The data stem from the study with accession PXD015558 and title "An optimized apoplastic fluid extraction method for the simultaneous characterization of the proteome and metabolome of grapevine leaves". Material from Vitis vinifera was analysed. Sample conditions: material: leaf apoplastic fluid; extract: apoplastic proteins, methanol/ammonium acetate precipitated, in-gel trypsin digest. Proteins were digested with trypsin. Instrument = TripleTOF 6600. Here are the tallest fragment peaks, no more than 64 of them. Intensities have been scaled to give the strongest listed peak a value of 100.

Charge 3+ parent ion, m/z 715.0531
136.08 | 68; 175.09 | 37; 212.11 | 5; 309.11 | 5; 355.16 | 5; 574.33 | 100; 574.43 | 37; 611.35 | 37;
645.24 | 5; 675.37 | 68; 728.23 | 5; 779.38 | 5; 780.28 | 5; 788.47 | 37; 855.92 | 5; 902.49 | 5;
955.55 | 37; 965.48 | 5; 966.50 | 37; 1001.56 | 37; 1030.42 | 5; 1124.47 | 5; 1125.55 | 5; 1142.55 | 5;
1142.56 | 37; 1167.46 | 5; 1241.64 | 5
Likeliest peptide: NPHRPTLYYVNLTGVSVGR (prob. 90%)
Calculated mass: 2142.1334 Da; Precursor mass error: +1.9 ppm
Ions assigned:
136.08 imm Y
212.11 b2
574.33 y6
675.37 y7
788.47 y8
902.49 y9
966.50 y17^2
1001.56 y10
1125.55 b9-NH3
1142.56 b9
1241.64 b10